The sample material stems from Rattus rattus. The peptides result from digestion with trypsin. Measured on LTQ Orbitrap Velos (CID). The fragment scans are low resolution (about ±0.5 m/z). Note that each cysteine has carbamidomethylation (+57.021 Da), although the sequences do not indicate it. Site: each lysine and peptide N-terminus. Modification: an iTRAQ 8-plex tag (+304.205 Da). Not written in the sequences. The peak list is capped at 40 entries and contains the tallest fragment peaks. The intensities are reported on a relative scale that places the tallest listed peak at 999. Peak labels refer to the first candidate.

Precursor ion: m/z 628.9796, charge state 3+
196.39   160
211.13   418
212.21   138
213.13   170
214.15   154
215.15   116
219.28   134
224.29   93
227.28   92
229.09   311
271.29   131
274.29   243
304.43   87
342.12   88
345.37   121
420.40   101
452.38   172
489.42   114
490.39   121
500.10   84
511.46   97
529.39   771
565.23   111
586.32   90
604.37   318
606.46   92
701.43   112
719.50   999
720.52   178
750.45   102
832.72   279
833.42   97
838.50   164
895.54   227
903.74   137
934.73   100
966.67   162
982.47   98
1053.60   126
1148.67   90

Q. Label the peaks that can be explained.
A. 274.29: y_2; 420.40: b_1; 452.38: b_6++; 489.42: y_4; 586.32: y_5-H2O; 604.37: y_5; 606.46: b_3; 701.43: b_4-H2O; 719.50: b_4; 720.52: b_4 isotope; 832.72: b_5; 838.50: y_7; 895.54: y_8; 903.74: b_6; 982.47: y_9; 1053.60: y_10; 1148.67: y_11-H2O

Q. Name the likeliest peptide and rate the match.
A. DGEILASGSM[+15.9949]DNTVR (confident, 99%)